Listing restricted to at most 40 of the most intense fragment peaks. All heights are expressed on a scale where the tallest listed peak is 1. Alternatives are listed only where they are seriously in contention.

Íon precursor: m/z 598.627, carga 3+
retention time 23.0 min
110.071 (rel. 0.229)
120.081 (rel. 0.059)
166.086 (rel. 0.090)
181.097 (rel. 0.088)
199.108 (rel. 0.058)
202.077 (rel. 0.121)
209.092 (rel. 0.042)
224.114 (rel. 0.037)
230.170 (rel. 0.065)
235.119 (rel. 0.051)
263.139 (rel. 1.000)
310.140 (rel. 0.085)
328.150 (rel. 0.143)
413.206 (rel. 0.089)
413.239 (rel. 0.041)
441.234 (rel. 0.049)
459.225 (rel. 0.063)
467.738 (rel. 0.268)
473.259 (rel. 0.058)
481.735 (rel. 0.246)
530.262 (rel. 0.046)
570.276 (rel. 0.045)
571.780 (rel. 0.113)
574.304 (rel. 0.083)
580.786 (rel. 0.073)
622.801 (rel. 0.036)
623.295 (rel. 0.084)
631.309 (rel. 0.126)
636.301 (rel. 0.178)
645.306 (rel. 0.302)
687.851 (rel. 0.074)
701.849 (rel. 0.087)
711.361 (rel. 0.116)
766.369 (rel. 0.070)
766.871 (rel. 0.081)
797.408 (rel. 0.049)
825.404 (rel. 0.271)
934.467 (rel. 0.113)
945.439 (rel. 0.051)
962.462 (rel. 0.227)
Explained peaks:
166.086 y1
263.139 y2
473.259 b2
574.304 b3
711.361 b4
825.404 b5
413.206 b5++
962.462 b6
481.735 b6++
530.262 b7++
580.786 b8++
645.306 b9++
701.849 b10++
766.369 b11++
945.439 b6-NH3
571.780 b8-H2O++
636.301 b9-H2O++
797.408 a5
934.467 a6
181.097 PT-H2O internal
199.108 PT internal
235.119 HP internal
310.140 PTE-H2O internal
328.150 PTE internal
441.234 PTEI internal
570.276 PTEIE internal
110.071 imm. H
120.081 imm. F
230.170 whole tag
766.871 b11++ 13C
Candidates: {"(+229.16)-NETHNHPTEIEPF": 0.99}
Modified residues: a TMT 6/10/11-plex tag on the N-terminus
Molecular formula: C76[13C]4H117N20[15N]O26
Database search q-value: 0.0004

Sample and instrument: Sampled organism(s): Chryseobacterium sp. P567. enzyme=trypsin. Spectra from Orbitrap Exploris 480, fragmentation method HCD.